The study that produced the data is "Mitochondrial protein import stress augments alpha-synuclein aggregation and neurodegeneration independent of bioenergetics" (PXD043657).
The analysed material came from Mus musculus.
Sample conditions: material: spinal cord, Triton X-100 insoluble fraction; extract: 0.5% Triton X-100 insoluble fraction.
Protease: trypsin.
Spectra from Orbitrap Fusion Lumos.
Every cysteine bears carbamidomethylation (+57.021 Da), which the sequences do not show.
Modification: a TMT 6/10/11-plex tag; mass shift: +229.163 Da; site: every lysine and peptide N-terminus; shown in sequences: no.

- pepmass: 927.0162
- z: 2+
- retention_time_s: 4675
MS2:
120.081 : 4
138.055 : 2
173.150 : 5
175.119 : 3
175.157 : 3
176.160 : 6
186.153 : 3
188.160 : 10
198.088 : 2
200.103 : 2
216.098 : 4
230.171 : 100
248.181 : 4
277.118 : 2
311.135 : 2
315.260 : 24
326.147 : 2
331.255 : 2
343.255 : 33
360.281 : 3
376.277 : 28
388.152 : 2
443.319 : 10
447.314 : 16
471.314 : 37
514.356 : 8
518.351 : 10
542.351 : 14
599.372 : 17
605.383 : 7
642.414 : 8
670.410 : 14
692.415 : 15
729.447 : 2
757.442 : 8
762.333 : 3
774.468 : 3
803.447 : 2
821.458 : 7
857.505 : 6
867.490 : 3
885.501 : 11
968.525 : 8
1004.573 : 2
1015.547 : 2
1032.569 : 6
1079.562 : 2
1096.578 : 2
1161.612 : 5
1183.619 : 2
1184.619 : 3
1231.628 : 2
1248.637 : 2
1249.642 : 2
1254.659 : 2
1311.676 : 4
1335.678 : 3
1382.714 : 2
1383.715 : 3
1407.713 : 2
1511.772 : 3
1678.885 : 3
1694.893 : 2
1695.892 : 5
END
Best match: LQAGASQFESSAAK
Confidence: secure, 99%
Chemical formula: C75[13C]8H135N19[15N]2O26
Theoretical neutral mass: 1852.0096 Da
Error: +4.4 ppm
Cleavages seen: 13 of 13
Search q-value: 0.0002
Protein: Vesicle-associated membrane protein 1 (Vamp1, Q62442)
Residues: 72-85
Protein's organism: Mus musculus
Cleavage: one end was not made by the enzyme
Residues whose order the peaks leave open: none
Annotation: y1 (376.28); y2 (447.31); y3 (518.35); y4 (605.38); y5 (692.42); y6 (821.46); y7 (968.53); y8 (1096.58); y9 (1183.62); y10 (1254.66); y11 (1311.68); y12 (1382.71); b1 (343.26); b2 (471.31); b3 (542.35); b4 (599.37); b5 (670.41); b6 (757.44); b7 (885.50); b8 (1032.57); b9 (1161.61); b10 (1248.64); b11 (1335.68); y6-18 (803.45); y8-17 (1079.56); b7-18 (867.49); b8-17 (1015.55); b10-17 (1231.63); a1 (315.26); a2 (443.32); a3 (514.36); a5 (642.41); a6 (729.45); a7 (857.51); a8 (1004.57); internal SQ-18 (198.09); internal QA (200.10); internal SQ (216.10); internal FE (277.12); Imm-F (120.08); tag ion (230.17); y9 iso1 (1184.62); b10 iso1 (1249.64)